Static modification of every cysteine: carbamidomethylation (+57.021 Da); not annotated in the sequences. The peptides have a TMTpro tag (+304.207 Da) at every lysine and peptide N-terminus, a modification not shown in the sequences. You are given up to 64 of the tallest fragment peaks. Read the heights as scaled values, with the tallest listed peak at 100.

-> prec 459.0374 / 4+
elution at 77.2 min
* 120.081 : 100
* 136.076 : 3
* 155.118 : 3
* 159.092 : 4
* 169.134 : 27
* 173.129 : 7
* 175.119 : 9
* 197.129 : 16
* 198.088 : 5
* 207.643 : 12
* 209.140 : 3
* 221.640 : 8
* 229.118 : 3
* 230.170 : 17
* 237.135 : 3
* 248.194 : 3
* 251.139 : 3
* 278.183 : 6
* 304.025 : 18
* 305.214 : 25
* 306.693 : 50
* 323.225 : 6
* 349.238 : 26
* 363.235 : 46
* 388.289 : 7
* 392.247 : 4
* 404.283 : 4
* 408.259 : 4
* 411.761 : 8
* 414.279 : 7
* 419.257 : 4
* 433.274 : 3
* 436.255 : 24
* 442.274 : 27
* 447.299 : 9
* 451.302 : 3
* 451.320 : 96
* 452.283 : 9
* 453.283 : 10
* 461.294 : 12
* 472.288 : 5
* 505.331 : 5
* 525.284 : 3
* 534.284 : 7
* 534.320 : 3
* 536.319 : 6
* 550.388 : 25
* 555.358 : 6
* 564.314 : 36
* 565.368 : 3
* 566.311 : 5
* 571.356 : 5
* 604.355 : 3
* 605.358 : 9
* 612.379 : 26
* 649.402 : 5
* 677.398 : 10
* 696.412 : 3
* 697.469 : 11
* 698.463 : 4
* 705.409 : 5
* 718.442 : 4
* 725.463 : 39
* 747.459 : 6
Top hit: HLGLPVFNTVK (prob. 99%)
Mods: only the fixed ones
Formula: C74[13C]14H143N17[15N]4O20
Theoretical neutral mass: 1832.1169 Da
Precursor mass error: +1.9 ppm
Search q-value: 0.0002
Protein match: Succinate--CoA ligase [ADP/GDP-forming] subunit alpha, mitochondrial (Suclg1, P13086)
Residues: 95-105
Measured neutral mass: 1832.120 Da
Order taken from the database: F7-T9
Explained peaks: 120.081 [immonium F], 169.134 [internal PV-CO], 197.129 [internal PV], 221.640 [b1(2+)], 278.183 [b2(2+)], 305.214 [whole tag], 306.693 [b3(2+)], 363.235 [b4(2+)], 411.761 [b5(2+)], 414.279 [a1], 442.274 [b1], 451.320 [y1], 461.294 [b6(2+)], 550.388 [y2], 555.358 [b2], 612.379 [b3], 697.469 [a4], 725.463 [b4]

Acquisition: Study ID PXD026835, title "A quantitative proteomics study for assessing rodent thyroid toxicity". Organism: Rattus norvegicus. Tissue lysed in RIPA buffer with inhibitors; SP3 digestion with trypsin; TMTpro 16-plex labelling; two fractions; nano-LC (UltiMate 3000, NanoMate ESI) on Q Exactive HF, top-15 data-dependent acquisition. Conditions of this sample: strain: Wistar (RjHan:WI), male; material: liver; fraction: 1. The protein sample was treated with trypsin for digestion. MS instrument: Q Exactive HF | fragmentation: HCD.